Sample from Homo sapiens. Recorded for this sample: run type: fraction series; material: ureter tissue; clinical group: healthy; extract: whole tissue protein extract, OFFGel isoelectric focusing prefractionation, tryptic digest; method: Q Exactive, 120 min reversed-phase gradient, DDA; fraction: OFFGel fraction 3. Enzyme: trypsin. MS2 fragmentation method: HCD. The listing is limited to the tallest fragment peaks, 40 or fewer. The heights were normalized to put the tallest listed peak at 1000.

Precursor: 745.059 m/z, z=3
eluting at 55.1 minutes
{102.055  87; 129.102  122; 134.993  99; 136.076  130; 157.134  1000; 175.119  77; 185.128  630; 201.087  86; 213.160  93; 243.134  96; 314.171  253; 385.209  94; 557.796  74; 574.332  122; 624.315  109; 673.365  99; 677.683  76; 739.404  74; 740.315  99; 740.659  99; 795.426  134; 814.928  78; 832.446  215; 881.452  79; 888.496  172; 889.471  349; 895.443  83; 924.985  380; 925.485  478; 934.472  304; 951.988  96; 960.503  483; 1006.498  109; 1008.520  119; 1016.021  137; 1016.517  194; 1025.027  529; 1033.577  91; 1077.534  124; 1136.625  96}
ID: ALEAANGELEVKIRDWYQK, confident
Modified residues: none
Monoisotopic mass: 2232.1539 Da
Explained intensity: 76%
Taxon: Homo sapiens
Measured neutral mass: 2232.155 Da
Interpreted peaks:
- 102.055: imm. E
- 129.102: y1-18
- 136.076: imm. Y
- 157.134: a2
- 185.128: b2
- 201.087: int EA
- 243.134: int LE
- 314.171: b3
- 385.209: b4
- 624.315: y4
- 795.426: y12-17^2
- 832.446: y13^2
- 889.471: y14^2
- 895.443: y6
- 924.985: y15^2
- 925.485: y15^2 iso1
- 951.988: y16-17^2
- 960.503: y16^2
- 1008.520: y7
- 1016.021: y17-18^2
- 1016.517: y17-17^2
- 1025.027: y17^2
- 1136.625: y8